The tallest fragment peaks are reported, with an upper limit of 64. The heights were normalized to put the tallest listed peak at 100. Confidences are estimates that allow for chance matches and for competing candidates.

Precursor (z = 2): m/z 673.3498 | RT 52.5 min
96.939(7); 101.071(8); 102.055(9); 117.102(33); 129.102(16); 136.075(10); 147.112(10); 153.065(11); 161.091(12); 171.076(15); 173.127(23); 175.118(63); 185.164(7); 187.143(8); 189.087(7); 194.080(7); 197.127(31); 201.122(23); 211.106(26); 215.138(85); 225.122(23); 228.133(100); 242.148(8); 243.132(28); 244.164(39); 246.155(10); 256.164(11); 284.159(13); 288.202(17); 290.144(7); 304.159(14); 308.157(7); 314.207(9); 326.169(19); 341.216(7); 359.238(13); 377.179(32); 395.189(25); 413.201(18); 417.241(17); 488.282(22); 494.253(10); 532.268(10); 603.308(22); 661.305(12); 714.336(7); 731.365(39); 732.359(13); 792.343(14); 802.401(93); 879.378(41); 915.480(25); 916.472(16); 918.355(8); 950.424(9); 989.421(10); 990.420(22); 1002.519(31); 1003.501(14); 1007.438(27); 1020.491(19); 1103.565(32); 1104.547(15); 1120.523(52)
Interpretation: ELTSLAQDEIAR (0.99)
Modified residues: none
Formula: C56H96N16O22
Theoretical neutral mass: 1344.6885 Da
Bond coverage: 10 of 11
Stretches of unproven order: E1-L2
Fragment annotation: y1 = 175.118, y2 = 246.155, y3 = 359.238, y4 = 488.282, y5 = 603.308, y6 = 731.365, y7 = 802.401, y8 = 915.480, y9 = 1002.519, y10 = 1103.565, b2 = 243.132, y6-NH3 = 714.336, b2-H2O = 225.122, b3-H2O = 326.169, b4-H2O = 413.201, a1 = 102.055, a2 = 215.138, Imm-Q = 101.071
Apparently also in the isolation window: VQIQSMEDEIR/2 at m/z 674.33, with b2 = 228.133, y2 = 288.202, b3 = 341.216, y3 = 417.241, y4 = 532.268, y7 = 879.378, y8 = 1007.438, y9 = 1120.523

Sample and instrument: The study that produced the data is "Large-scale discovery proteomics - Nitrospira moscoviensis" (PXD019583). Species of origin: Nitrospira moscoviensis. Sample details: run type: fraction series; strain: M-1; genome: NZ_CP011801.1; material: cells; medium: NOB mineral salts medium with nitrite; setting: membrane bioreactor, steady state; extract: soluble protein fraction, high pH reversed-phase fractionated; fraction: high pH fraction 2. Peptides were generated by digestion with trypsin. Mass spectrometer used: Q Exactive.